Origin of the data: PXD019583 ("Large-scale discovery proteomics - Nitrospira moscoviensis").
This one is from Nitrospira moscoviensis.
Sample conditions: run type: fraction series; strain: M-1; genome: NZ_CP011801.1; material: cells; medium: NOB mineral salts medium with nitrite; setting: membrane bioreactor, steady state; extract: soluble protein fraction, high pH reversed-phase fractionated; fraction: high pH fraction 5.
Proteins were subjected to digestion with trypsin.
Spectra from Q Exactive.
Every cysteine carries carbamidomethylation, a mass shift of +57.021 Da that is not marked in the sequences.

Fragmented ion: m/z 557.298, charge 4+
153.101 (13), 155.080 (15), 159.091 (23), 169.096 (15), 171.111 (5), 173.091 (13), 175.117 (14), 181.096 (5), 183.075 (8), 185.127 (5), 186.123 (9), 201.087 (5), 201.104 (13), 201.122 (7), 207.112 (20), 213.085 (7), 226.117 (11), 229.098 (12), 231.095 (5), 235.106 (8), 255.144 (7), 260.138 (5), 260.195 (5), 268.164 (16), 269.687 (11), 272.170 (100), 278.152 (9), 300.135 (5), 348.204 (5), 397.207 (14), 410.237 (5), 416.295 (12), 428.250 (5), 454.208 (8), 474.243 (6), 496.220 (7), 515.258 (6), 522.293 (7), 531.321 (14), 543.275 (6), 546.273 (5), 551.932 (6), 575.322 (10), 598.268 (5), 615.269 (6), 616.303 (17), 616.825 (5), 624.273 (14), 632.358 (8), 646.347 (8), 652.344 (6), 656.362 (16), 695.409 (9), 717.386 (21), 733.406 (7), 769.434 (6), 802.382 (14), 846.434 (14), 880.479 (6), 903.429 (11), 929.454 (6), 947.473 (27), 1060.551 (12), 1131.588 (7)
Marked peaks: 260.195 [y2 +LK], 416.295 [y3 +R], 531.321 [y4 +D], 646.347 [y5 +D], 717.386 [y6 +A], 846.434 [y7 +E], 947.473 [y8 +T], 474.243 [y8^2], 1060.551 [y9 +L], 1131.588 [y10 +A], 616.825 [y11^2 +T], 652.344 [y12^2 +A], 171.111 [b2 +IG], 695.409 [b7], 348.204 [b7^2], 929.454 [y8-18], 153.101 [b2-18], 268.164 [internal PAV], 300.135 [internal PMA], 397.207 [internal PAVE]
Best hit: IGKPAVEPMATALTEADDRLK
Assignment confidence: secure
Competing matches: none
Mods: none; Theoretical neutral mass: 2225.1726 Da; Share of listed intensity explained: 29%; Protein's organism: Nitrospira moscoviensis; Measured neutral mass: 2225.163 Da; Stretches of unproven order: I1-G2, K3-E7, P8-M9, L20-K21